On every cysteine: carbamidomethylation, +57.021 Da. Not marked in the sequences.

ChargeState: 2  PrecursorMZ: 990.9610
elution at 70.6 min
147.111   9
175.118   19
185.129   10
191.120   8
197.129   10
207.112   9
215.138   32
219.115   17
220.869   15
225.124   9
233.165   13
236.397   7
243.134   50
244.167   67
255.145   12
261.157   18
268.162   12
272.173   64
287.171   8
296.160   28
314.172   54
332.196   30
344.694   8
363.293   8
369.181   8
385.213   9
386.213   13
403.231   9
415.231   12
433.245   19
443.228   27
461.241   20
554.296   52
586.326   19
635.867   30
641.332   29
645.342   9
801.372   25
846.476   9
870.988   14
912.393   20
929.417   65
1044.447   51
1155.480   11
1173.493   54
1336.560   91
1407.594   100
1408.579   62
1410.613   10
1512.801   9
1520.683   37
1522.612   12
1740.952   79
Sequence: ELAFLAYEDQCSPANPR (0.99)
Cleavages seen: 14 of 16
From protein: Aldehyde-alcohol dehydrogenase (adhE, A0A0H2ZM56)
Location: 841-857
Taxon: Streptococcus pneumoniae
Precursor neutral mass: 1979.907 Da
Ion assignments:
175.118 → y_1 +R
272.173 → y_2 +P
386.213 → y_3 +N
554.296 → y_5 +PA
641.332 → y_6 +S
801.372 → y_7 +C
929.417 → y_8 +Q
1044.447 → y_9 +D
1173.493 → y_10 +E
1336.560 → y_11 +Y
1407.594 → y_12 +A
1520.683 → y_13 +L
243.134 → b_2 +EL
314.172 → b_3 +A
461.241 → b_4 +F
255.145 → y_2-NH3
912.393 → y_8-NH3
1155.480 → y_10-H2O
225.124 → b_2-H2O
296.160 → b_3-H2O
443.228 → b_4-H2O
1410.613 → b_12-NH3
215.138 → a_2
433.245 → a_4
185.129 → internal-LA
219.115 → internal-AF
233.165 → internal-FL-CO
261.157 → internal-FL
332.196 → internal-LAF
403.231 → internal-AFLA

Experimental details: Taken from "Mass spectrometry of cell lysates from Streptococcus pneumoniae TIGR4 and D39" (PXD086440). The study covers Streptococcus pneumoniae TIGR4 and Streptococcus pneumoniae D39. Recorded for this sample: strain: D39; genotype: wild type; material: cell lysate; extract: size-exclusion fractions 4-5, >10 kDa, SDS-PAGE band. Digest: trypsin. Note that the instrument was Q Exactive HF.